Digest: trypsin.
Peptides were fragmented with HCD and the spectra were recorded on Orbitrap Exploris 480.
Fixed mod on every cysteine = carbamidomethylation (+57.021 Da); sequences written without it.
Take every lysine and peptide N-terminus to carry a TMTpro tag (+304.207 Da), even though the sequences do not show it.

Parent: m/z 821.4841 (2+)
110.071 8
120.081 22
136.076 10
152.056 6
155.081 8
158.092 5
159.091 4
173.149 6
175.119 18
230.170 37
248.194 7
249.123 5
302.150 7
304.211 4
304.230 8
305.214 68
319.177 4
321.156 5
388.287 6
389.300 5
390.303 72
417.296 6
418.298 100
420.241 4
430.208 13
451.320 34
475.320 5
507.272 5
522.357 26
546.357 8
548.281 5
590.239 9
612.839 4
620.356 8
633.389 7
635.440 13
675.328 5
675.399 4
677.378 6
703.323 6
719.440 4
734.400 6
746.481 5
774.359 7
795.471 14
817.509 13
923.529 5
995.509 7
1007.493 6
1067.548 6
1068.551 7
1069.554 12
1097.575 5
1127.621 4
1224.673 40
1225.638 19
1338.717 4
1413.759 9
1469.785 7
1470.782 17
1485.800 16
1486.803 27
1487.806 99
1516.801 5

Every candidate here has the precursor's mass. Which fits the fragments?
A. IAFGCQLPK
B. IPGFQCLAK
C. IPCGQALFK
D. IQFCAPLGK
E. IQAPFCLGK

Option B.

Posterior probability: 0.99
Labelled peaks: 418.298 [b1], 390.303 [a1], 305.214 [cleaved tag], 1224.673 [y8], 451.320 [y1], 522.357 [y2], 120.081 [imm. F], 795.471 [y4], 430.208 [internal PGFQ], 635.440 [y3], 590.239 [internal PGFQC], 302.150 [internal PGF], 703.323 [internal PGFQCL], 923.529 [y5], 719.440 [b4], 1127.621 [y7], 612.839 [y8 2+]
Apparently also in the isolation window: LGASLAFNNIYR, 2+, precursor 821.97. Ions: 175.119 [y1], 475.320 [b2], 546.357 [b3], 633.389 [b4], 817.509 [b6], 1097.575 [y9], 1225.638 [y11]